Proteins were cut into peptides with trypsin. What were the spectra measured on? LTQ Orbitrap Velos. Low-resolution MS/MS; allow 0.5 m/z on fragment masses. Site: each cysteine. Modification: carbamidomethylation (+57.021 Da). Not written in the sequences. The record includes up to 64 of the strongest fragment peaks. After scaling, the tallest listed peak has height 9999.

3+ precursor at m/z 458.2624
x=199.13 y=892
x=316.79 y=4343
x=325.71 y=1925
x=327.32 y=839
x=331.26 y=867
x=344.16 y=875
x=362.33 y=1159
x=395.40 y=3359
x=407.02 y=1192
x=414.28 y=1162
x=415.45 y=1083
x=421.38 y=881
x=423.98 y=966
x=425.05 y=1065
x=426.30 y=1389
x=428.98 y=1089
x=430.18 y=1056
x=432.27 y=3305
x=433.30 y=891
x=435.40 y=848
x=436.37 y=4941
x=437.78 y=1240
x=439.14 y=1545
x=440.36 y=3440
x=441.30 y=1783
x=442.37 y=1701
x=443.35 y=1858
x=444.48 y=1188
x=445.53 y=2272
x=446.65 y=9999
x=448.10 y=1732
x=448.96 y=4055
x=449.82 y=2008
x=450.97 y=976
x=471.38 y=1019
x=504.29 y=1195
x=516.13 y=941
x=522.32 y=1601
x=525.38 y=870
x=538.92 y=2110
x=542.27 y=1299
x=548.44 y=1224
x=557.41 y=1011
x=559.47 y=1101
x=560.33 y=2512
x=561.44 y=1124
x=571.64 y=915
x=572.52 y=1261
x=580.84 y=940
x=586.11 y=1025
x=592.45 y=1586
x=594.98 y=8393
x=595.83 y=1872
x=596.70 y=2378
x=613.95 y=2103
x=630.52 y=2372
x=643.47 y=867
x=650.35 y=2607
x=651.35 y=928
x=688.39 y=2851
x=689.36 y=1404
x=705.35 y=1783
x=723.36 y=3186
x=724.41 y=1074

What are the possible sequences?
LPLPTQYQTAIK
Confidence: 0.99

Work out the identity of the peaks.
{"316.79": "b6-H2O++", "325.71": "b6++", "331.26": "y3", "362.33": "y6++", "421.38": "b4", "426.30": "y7++", "432.27": "y4", "433.30": "y4 M+1", "471.38": "b8++", "522.32": "b5", "525.38": "y9++", "557.41": "b10++", "560.33": "y5", "561.44": "y5 M+1", "613.95": "b11++", "630.52": "y11++", "650.35": "b6", "651.35": "b6 M+1", "723.36": "y6", "724.41": "y6 M+1"}

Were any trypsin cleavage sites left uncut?
The peptide contains none.

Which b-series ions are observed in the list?
b4, b5, b6, b8, b10 and b11.

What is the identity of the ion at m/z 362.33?
Ion: y6++. m/z: 362.33. Corresponds to the last 6 residues (YQTAIK), charge 2+.